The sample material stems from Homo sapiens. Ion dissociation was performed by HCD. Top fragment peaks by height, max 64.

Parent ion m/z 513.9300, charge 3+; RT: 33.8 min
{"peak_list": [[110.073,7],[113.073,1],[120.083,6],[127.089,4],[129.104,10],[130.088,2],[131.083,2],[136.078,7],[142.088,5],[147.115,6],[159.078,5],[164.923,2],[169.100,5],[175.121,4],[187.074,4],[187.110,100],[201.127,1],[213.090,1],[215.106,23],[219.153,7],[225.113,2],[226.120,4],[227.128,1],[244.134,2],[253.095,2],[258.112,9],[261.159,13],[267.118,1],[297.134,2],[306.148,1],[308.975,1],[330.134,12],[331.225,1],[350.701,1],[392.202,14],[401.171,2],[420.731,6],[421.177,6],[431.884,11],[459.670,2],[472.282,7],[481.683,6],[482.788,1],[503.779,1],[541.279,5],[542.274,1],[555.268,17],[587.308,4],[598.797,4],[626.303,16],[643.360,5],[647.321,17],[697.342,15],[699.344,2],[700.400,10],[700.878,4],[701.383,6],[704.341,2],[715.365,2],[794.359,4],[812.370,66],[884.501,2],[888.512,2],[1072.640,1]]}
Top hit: (carb)-TLKKDVDAAYMNK 0.90
Modified residues: carbamylation on the N-terminus | Chemical formula: C66H110N18O22S | Calculated mass: 1538.7763 Da | Precursor error: -5.3 ppm | Explained intensity: 41% | Bonds covered: 7 of 12 | Precursor neutral mass: 1538.768 Da | Residues the ladder does not order: T1-V6
Ion assignments: {"y1": 147.115, "y2": 261.159, "y2^2": 131.083, "y3": 392.202, "y4": 555.268, "y5": 626.303, "y6": 697.342, "y7": 812.370, "y1-H2O": 129.104, "y1-NH3": 130.088, "y2-NH3": 244.134, "y7-H2O": 794.359, "internal-DAA": 258.112, "internal-AAY": 306.148, "internal-DVD": 330.134, "internal-DVDA": 401.171, "internal-DAAY": 421.177, "immonium Y": 136.078}